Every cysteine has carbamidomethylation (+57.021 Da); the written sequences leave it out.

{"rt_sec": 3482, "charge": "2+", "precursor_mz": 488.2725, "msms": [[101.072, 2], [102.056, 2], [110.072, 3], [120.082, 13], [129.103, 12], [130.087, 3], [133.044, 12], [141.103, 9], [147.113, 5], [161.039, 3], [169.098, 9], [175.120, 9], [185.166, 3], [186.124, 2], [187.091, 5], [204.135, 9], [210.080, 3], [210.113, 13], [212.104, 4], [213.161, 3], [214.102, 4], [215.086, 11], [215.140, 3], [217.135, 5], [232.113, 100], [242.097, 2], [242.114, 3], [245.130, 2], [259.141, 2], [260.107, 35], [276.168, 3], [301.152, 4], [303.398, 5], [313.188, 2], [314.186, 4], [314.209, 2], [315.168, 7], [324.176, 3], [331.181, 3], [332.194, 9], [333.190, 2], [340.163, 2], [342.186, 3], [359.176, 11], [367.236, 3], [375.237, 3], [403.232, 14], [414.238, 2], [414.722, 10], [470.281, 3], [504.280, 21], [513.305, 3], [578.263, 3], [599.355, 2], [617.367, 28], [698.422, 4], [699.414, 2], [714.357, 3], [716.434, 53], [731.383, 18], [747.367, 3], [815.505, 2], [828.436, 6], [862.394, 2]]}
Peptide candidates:
- CVVLTAQGK	99%
Molecular formula: C41H74N12O13S
Monoisotopic mass: 974.5219 Da
Bonds covered: 8 of 8
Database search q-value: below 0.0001
Organism: Drosophila melanogaster
Neutral mass: 974.530 Da
Peak labels:
m/z 232.113: a2
m/z 716.434: y7
m/z 260.107: b2
m/z 617.367: y6
m/z 504.280: y5
m/z 403.232: y4
m/z 133.044: a1
m/z 129.103: y1-18
m/z 359.176: b3
m/z 332.194: y3
m/z 204.135: y2
m/z 315.168: y3-17
m/z 147.113: y1
m/z 698.422: y7-18
m/z 301.152: int TAQ
m/z 314.186: y3-18
m/z 185.166: int VL-28
m/z 130.087: y1-17
m/z 213.161: int VL
m/z 215.140: int LT
m/z 331.181: a3
m/z 101.072: imm(Q)
m/z 815.505: y8
m/z 314.209: int VLT
m/z 599.355: y6-18
m/z 699.414: y7-17
m/z 414.238: int LTAQ
m/z 186.124: y2-18
m/z 242.097: b2-18

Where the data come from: The analysed material came from Drosophila melanogaster. The proteins underwent trypsin digestion. Which fragmentation method? HCD.